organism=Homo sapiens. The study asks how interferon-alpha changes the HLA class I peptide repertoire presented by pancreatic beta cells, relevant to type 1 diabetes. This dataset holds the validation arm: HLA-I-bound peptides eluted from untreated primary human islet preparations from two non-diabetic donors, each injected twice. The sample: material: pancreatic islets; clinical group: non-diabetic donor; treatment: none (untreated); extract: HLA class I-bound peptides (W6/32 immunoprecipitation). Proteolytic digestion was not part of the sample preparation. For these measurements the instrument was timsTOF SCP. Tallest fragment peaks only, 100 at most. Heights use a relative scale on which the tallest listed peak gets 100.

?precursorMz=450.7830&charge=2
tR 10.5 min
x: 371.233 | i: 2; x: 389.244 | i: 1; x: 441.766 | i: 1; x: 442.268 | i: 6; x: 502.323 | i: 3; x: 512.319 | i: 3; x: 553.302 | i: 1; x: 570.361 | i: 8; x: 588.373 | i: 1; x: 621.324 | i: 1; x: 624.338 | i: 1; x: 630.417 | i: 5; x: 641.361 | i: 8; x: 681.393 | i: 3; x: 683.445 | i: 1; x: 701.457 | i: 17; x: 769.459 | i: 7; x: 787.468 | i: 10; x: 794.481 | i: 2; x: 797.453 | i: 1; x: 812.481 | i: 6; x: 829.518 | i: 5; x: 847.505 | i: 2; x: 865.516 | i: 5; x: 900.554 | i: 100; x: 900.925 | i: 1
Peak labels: y(3) +EKI = 389.244 | y(4) +I = 502.323 | y(5) +K = 630.417 | y(6) +A = 701.457 | y(7) +Q = 829.518 | b(5) = 512.319 | b(6) +E = 641.361 | b(7) +K = 769.459 | y(3)-H2O = 371.233 | y(6)-H2O = 683.445 | y(7)-NH3 = 812.481 | b(6)-NH3 = 624.338 | prec-NH3 2+ = 442.268 | prec = 900.554
Suggested sequence: AQAKIEKI
P(correct): 98%
Modified residues: none; Calculated monoisotopic mass: 899.5440 Da; Precursor error: +8.2 ppm; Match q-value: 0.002; Precursor neutral mass: 899.551 Da; Order not fixed by the main ion series: none